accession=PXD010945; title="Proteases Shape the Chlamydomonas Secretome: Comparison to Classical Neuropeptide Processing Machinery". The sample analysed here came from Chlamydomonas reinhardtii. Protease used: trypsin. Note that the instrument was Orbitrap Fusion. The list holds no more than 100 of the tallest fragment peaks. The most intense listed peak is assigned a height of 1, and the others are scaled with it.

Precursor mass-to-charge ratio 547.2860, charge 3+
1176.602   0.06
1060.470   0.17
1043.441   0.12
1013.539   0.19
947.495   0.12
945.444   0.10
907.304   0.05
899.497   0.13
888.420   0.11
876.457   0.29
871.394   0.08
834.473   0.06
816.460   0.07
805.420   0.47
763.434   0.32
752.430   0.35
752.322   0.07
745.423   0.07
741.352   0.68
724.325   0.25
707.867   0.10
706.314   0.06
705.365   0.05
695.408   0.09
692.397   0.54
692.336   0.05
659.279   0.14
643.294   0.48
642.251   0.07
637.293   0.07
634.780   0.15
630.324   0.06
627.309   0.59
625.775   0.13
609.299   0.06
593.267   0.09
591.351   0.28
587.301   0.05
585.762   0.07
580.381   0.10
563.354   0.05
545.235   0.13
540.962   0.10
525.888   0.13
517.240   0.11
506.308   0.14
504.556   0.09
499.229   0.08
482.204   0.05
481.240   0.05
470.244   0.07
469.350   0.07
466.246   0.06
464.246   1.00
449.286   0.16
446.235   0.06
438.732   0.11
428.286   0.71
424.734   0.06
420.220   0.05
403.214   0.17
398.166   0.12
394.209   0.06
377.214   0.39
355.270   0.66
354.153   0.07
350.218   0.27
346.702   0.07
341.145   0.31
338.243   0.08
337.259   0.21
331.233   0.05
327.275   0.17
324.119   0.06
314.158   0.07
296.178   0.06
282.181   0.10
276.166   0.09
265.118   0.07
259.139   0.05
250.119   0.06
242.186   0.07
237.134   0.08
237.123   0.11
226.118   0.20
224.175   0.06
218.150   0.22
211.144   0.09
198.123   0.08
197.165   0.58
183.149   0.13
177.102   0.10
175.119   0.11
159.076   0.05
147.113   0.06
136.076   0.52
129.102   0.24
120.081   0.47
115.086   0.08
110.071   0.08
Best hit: KILPQDGFNYSTTR
Posterior probability: 99%
Modifications: none
Elemental formula: C73H114N20O23
Mass error: -0.2 ppm
Bonds covered: 11 of 13
Source protein: Glucose-6-phosphate isomerase (CHLRE_03g175400v5, A8IE23)
Protein positions: 603-616
Explained peaks: 120.081 = imm. F; 136.076 = imm. Y; 175.119 = y1; 183.149 = internal-LP-CO; 198.123 = internal-PQ-CO; 211.144 = internal-LP; 218.150 = b4-NH3^2+; 224.175 = b2-H2O; 226.118 = internal-PQ; 242.186 = b2; 259.139 = y2-NH3; 276.166 = y2; 282.181 = b5-NH3^2+; 314.158 = y5^2+; 327.275 = a3; 337.259 = b3-H2O; 338.243 = b3-NH3; 341.145 = internal-PQD; 355.270 = b3; 377.214 = y3; 398.166 = internal-PQDG; 446.235 = y4-H2O; 464.246 = y4; 482.204 = internal-GFNY; 545.235 = internal-PQDGF; 563.354 = b5-NH3; 580.381 = b5; 585.762 = y10-H2O^2+; 609.299 = y5-H2O; 627.309 = y5; 634.780 = y11-NH3^2+; 643.294 = y11^2+; 659.279 = internal-PQDGFN; 695.408 = b6; 724.325 = y6-NH3; 741.352 = y6; 752.430 = b7; 871.394 = y7-NH3; 888.420 = y7; 899.497 = b8; 945.444 = y8; 1013.539 = b9; 1043.441 = y9-NH3; 1060.470 = y9; 1176.602 = b10